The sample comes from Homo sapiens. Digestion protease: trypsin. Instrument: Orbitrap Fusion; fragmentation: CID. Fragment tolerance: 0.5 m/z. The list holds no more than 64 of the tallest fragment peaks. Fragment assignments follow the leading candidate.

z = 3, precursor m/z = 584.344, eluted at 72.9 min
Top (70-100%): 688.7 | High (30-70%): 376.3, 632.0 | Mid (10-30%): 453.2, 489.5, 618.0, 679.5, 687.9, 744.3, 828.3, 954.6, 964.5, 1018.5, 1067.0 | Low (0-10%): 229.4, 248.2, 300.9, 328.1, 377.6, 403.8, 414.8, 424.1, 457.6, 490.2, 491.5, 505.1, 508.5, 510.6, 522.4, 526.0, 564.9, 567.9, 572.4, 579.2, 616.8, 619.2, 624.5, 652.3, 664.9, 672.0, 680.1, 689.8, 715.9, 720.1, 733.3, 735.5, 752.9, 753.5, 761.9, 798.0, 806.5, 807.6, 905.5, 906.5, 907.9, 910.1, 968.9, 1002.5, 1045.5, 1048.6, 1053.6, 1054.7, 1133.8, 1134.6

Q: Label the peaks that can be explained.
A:
y1 +K(+229.16): 376.3
y2 +L: 489.5
b4: 735.5
b5 +A: 806.5
b5 2+: 403.8
b6 +V: 905.5
b6 2+: 453.2
b7 +L: 1018.5
b9 2+ +DE: 632.0
b10 2+ +L: 688.7
b10-H2O 2+: 679.5

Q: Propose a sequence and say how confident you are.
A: (+229.16)-INMFAVLDELK(+229.16)
Probability correct: 99%